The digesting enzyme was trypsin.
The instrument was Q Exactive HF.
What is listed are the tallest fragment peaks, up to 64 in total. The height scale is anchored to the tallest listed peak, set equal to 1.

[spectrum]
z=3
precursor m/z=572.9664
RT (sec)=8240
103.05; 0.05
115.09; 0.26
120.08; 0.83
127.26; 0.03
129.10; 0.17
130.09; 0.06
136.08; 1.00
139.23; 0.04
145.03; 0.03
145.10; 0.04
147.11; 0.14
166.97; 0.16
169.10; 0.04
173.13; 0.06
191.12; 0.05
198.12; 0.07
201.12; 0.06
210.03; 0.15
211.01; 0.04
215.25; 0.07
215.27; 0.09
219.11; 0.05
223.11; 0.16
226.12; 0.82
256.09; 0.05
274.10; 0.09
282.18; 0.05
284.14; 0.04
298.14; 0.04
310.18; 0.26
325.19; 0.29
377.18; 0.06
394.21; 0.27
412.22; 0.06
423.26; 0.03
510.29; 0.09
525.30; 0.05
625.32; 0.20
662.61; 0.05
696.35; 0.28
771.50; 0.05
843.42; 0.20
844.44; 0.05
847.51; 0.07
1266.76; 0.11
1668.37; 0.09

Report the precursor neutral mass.
M = (m/z − 1.00728) × 3 = 1715.877 Da.

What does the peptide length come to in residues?
Its length is 15 residues.

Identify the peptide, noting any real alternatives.
LSVPQVSYFADSLYK, confident

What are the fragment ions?
F immonium = 120.08; y1-H2O = 129.10; y1-NH3 = 130.09; Y immonium = 136.08; y1 = 147.11; a2 = 173.13; int(FA-CO) = 191.12; int(PQ-CO) = 198.12; b2 = 201.12; int(FA) = 219.11; int(PQ) = 226.12; int(ADS-H2O) = 256.09; int(ADS) = 274.10; b3-H2O = 282.18; y2 = 310.18; int(VPQ) = 325.19; int(SVPQ) = 412.22; y3 = 423.26; y4 = 510.29; b5 = 525.30; y5 = 625.32; y6 = 696.35; y7 = 843.42

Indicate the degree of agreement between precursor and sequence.
The mass error is +0.2 ppm, as the calculated m/z is 572.9663.

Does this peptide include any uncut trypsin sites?
Missed cleavages: none.

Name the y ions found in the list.
y1, y2, y3, y4, y5, y6 and y7.